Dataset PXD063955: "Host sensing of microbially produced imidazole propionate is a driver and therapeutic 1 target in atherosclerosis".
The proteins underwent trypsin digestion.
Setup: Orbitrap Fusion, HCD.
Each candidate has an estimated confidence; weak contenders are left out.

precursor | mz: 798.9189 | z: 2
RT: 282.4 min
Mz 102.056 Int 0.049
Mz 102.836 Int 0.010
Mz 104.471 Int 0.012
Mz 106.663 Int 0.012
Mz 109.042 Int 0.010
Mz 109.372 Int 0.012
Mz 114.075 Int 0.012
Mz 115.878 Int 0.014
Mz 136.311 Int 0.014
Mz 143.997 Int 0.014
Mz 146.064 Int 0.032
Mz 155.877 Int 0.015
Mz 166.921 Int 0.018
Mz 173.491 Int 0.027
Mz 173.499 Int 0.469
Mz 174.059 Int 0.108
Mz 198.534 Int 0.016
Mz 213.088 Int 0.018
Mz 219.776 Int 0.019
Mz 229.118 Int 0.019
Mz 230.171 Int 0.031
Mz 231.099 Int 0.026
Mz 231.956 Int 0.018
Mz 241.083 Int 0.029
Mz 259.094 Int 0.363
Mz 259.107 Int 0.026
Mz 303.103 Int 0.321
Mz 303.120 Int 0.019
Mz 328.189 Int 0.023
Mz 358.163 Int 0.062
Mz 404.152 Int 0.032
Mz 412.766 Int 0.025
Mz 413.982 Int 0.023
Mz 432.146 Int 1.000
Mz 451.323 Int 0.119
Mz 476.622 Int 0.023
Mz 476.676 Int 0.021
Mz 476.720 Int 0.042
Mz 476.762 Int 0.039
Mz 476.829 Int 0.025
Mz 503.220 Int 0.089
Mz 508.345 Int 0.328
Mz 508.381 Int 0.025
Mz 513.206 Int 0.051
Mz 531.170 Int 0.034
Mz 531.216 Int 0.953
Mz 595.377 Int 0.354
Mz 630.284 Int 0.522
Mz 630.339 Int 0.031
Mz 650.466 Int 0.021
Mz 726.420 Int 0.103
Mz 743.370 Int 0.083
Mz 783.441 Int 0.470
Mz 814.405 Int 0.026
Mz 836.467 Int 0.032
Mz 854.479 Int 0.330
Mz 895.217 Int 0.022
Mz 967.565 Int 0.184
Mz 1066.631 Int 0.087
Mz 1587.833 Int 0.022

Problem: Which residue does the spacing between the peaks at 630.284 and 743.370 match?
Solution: gap=113.086; residue=leucine or isoleucine (L/I); residue mass=113.084

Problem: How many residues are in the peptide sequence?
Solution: The peptide is 12 residues long.

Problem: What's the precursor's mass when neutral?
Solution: 1595.823 Da, found by subtracting 1.00728 from the m/z and multiplying the difference by 2.

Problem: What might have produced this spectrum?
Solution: (ac)-MEEVVIAGMSGK(tmtpro)
Confidence: confident
Lower-ranked matches: nothing close

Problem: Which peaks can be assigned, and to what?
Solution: 432.146 -> b3, 531.216 -> b4, 630.284 -> b5, 783.441 -> y5, 259.094 -> internal EE, 595.377 -> y3, 854.479 -> y6, 508.345 -> y2, 303.103 -> b2, 967.565 -> y7, 451.323 -> y1, 174.059 -> b1, 726.420 -> y4, 503.220 -> a4, 1066.631 -> y8, 743.370 -> b6, 358.163 -> internal EEV, 513.206 -> b4-H2O, 102.056 -> immonium E, 404.152 -> a3, 146.064 -> a1, 836.467 -> y6-H2O, 241.083 -> internal EE-H2O, 231.099 -> internal EE-CO, 814.405 -> b7, 328.189 -> internal EVV, 229.118 -> internal EV

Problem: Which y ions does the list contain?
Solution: y1, y2, y3, y4, y5, y6, y7 and y8.